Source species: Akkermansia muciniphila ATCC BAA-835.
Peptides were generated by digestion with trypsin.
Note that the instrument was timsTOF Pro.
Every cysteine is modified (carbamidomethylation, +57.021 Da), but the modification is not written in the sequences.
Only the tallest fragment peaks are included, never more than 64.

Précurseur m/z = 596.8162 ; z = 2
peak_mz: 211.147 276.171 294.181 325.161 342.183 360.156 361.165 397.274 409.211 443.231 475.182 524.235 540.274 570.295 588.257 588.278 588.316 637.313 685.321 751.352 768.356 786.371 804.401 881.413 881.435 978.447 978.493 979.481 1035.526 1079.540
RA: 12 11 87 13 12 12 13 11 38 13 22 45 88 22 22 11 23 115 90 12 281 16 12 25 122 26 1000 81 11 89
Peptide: ITPLMLDDFK, 99%
Modifications: none | Formula: C55H89N11O16S | Share of listed intensity explained: 88% | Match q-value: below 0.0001 | From protein: Integrase family protein (Amuc_1378, B2UKS9) | Location: 155-164 | Taxon: Akkermansia muciniphila | Neutral mass: 1191.618 Da | Residues the ladder does not order: F9-K10
Assigned peaks: y_8 = 978.493, y_6 = 768.356, y_7 = 881.435, y_5 = 637.313, int. PLMLDD = 685.321, y_9 = 1079.540, y_9++ = 540.274, y_2 = 294.181, y_4 = 524.235, y_3 = 409.211, int. MLDD = 475.182, int. PLMLD = 570.295, int. TPLM = 443.231, int. PLM = 342.183, int. MLD = 360.156, y_2-H2O = 276.171